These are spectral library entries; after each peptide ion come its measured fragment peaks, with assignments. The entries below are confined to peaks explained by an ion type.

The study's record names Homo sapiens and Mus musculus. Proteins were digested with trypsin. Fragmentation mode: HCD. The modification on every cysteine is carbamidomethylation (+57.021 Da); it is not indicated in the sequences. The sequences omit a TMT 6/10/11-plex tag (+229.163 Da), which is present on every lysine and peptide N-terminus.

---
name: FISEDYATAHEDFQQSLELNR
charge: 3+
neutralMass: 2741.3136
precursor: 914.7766
mz: [110.071, 136.075, 175.118, 209.103, 230.170, 239.115, 267.109, 289.160, 377.239, 382.131, 402.246, 490.325, 577.345, 706.396, 731.402, 804.873, 821.423, 859.458, 956.490, 984.483, 987.514, 1055.521, 1134.585, 1138.557, 1156.569, 1209.591, 1227.605, 1249.623, 1361.639, 1378.656, 1515.699, 1586.731]
int: [0.50, 0.27, 0.20, 0.13, 0.41, 0.09, 0.10, 0.07, 0.17, 0.11, 0.14, 0.17, 0.08, 0.13, 0.13, 0.18, 1.00, 0.15, 0.07, 0.31, 0.10, 0.31, 0.25, 0.13, 0.19, 0.14, 0.16, 0.28, 0.10, 0.38, 0.19, 0.10]
label: ["imm H", "imm Y", "y1", "internal AH", "intact tag", "internal HE-28", "internal HE", "y2", "b1", "internal HED", "y3", "b2", "b3", "b4", "y6", "b12^2+", "b5", "y7", "a6", "b6", "y8", "b7", "y9", "b8-18", "b8", "b9-18", "b9", "y10", "y11-17", "y11", "y12", "y13"]
Estimated confidence: 0.99

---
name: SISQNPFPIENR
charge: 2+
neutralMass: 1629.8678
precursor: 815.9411
mz: [175.119, 183.149, 211.144, 230.170, 272.135, 289.162, 289.207, 317.202, 340.187, 402.292, 418.204, 430.287, 517.319, 611.315, 617.382, 628.342, 645.378, 731.423, 759.419, 806.936, 807.429, 855.438, 856.468, 872.462, 969.482, 975.544, 986.505, 1003.541, 1201.594, 1314.683]
int: [0.41, 0.16, 0.11, 0.88, 0.17, 0.61, 0.20, 0.65, 0.14, 0.23, 0.09, 0.38, 0.31, 0.24, 0.18, 0.37, 0.42, 0.15, 1.00, 0.13, 0.22, 0.12, 0.14, 0.55, 0.11, 0.18, 0.25, 0.30, 0.33, 0.17]
label: ["y1", "internal PI-28", "internal PI", "intact tag", "y2-17", "y2", "a1", "b1", "internal PIE", "a2", "y3", "b2", "b3", "y5-17", "a4", "y5", "b4", "a5", "b5", "precursor-18^2+", "precursor-17^2+", "y7-17", "b6", "y7", "y8-17", "a7", "y8", "b7", "y10", "y11"]
Estimated confidence: 0.99